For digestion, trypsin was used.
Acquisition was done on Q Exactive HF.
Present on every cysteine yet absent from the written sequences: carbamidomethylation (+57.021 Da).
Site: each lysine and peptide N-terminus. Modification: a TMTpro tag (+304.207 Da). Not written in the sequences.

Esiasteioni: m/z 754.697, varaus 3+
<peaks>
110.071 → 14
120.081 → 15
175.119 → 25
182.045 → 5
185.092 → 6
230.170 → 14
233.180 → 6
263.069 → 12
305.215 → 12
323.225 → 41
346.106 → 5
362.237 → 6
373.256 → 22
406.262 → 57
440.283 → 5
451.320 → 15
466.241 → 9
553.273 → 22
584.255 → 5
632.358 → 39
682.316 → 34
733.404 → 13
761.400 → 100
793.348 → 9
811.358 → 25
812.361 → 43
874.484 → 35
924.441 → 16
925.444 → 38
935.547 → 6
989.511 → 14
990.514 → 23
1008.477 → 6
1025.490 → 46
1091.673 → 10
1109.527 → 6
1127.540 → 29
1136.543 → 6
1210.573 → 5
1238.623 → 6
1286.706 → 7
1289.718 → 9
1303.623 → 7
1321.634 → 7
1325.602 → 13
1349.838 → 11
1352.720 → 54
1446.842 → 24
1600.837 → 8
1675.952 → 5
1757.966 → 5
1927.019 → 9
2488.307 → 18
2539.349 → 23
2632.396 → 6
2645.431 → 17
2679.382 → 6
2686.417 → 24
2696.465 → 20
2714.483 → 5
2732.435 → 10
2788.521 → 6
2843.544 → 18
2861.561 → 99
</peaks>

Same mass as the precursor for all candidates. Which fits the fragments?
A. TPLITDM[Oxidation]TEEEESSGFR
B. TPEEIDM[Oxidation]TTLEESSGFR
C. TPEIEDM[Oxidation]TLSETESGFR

(B)
For the b and y ions, the match counts are 6 for A, 13 for B and 8 for C.

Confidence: 99%
Fragment annotation:
imm F	120.081
y1	175.119
whole tag	305.215
b1	406.262
y4	466.241
y5	553.273
int. PEEID	584.255
b3	632.358
y6	682.316
a4	733.404
b4	761.400
y7-H2O	793.348
y7	811.358
b5	874.484
y8	924.441
b6	989.511
y9	1025.490
b7	1136.543